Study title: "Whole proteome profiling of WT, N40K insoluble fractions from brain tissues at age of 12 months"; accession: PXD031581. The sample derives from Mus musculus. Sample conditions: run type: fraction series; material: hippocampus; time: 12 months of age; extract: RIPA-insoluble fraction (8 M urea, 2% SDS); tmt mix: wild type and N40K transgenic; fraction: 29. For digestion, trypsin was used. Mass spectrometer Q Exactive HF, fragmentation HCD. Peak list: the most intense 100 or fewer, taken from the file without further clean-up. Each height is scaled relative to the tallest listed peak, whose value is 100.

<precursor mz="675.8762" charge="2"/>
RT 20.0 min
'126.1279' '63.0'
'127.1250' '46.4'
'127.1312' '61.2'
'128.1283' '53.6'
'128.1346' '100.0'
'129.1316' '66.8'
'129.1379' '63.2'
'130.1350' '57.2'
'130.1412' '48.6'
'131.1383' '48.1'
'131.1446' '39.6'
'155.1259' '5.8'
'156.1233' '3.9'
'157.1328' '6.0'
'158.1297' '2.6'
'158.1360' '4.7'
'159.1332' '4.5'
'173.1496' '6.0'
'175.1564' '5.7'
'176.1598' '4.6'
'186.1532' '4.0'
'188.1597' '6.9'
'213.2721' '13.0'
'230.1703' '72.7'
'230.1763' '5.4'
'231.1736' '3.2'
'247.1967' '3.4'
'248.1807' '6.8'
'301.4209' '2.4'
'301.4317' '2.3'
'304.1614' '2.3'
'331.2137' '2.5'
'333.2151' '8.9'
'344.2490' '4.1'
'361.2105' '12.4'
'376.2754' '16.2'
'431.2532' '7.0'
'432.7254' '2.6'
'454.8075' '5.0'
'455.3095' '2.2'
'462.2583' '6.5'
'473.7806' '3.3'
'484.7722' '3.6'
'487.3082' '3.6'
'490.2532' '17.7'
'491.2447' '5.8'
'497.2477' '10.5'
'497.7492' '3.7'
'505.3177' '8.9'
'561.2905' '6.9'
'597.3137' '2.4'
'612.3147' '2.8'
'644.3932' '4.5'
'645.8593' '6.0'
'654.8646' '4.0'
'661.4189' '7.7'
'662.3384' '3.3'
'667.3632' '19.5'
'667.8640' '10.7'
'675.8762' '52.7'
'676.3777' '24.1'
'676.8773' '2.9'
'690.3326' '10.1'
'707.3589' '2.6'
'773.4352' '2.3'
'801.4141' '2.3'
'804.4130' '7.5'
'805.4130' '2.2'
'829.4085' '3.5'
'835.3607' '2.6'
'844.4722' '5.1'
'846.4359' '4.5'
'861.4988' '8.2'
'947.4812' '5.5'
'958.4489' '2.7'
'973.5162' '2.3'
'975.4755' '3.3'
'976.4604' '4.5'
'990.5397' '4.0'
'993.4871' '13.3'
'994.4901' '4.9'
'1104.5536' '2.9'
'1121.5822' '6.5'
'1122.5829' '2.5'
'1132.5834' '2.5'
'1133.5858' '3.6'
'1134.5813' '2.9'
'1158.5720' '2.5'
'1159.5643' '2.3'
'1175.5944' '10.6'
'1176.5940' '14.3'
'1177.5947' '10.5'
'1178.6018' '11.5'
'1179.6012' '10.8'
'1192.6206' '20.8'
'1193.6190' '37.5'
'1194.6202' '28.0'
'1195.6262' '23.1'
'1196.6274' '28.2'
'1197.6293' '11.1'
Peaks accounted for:
reporter ion	128.1346
cleaved tag	230.1703
reporter ion	129.1316
reporter ion	129.1379
reporter ion	126.1279
reporter ion	127.1312
reporter ion	130.1350
reporter ion	128.1283
parent^2	675.8762
reporter ion	130.1412
reporter ion	131.1383
reporter ion	127.1250
reporter ion	131.1446
parent^2 iso1	676.3777
parent-NH3^2	667.3632
b2	490.2532
y1	376.2754
b1	361.2105
parent-NH3^2 iso1	667.8640
b4	690.3326
a1	333.2151
y2	505.3177
y5	861.4988
y3	661.4189
y5^2	431.2532
b3	561.2905
a2	462.2583
a6	947.4812
y5-NH3	844.4722
b5	846.4359
y3-NH3	644.3932
y6	990.5397
y2-H2O	487.3082
b5-NH3	829.4085
b6	975.4755
a4	662.3384
cleaved tag iso1	231.1736
parent^2 iso2	676.8773
b6-NH3	958.4489
y4-NH3	773.4352
y6-NH3	973.5162
Possible sequences:
- [TMT6plex]-MEAEREK[TMT6plex]	very strong
Mods: a TMT 6/10/11-plex tag on the N-terminus and a TMT 6/10/11-plex tag on K7
Error: -0.0 ppm
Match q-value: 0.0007
Source protein: Complexin-2 (Cplx2, P84086)
Species: Mus musculus
Order not fixed by the main ion series: none